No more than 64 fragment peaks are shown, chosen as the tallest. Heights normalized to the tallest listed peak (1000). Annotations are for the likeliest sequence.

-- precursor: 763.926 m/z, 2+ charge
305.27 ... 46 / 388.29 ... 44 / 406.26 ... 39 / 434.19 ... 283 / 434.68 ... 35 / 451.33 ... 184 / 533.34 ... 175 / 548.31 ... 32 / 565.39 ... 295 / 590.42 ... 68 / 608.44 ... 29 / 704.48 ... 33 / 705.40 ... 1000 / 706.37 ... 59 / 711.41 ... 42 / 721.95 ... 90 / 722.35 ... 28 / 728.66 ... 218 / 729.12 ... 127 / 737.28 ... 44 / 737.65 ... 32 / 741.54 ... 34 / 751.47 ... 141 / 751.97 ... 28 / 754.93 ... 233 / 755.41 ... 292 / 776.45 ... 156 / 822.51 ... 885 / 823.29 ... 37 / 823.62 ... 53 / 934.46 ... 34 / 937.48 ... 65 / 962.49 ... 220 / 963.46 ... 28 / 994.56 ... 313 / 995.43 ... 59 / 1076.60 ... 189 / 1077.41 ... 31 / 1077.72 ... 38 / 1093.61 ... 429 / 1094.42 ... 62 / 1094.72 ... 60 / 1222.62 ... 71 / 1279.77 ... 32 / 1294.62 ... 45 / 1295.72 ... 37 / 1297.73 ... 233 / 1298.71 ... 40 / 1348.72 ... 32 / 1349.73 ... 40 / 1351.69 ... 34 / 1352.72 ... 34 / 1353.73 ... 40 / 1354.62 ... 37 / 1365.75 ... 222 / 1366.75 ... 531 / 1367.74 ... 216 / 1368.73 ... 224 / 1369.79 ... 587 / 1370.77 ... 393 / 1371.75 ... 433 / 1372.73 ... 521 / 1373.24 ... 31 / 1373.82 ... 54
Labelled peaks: 406.26 a1; 434.19 b1; 451.33 y1; 533.34 b2; 548.31 y2-NH3; 565.39 y2; 590.42 b3; 705.40 b4; 706.37 b4 iso1; 751.47 y3; 754.93 p-H2O 2+; 776.45 b5; 822.51 y4; 937.48 y5; 962.49 b6; 963.46 b6 iso1; 994.56 y6; 995.43 y6 iso1; 1076.60 b7; 1077.41 b7 iso1; 1093.61 y7; 1094.42 y7 iso1
Peptide: (tmtpro)-EVGDAWNK(tmtpro)
Probability: 99%
PTMs: a TMTpro tag on the N-terminus and a TMTpro tag on K8
Molecular formula: C56[13C]14H109N13[15N]4O20
Calculated monoisotopic mass: 1525.8386 Da
Share of listed intensity explained: 49%
Backbone bonds with an ion: 7 of 7
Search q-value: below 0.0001
Organism: Streptomyces formicae
Residues whose order the peaks leave open: none

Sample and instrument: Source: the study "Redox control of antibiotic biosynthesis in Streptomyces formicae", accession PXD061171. Source organism: Streptomyces formicae. Digestion of the proteins employed trypsin. Precursors were fragmented using CID; instrument: Orbitrap Eclipse. MS2 resolution: low (0.5 m/z tolerance).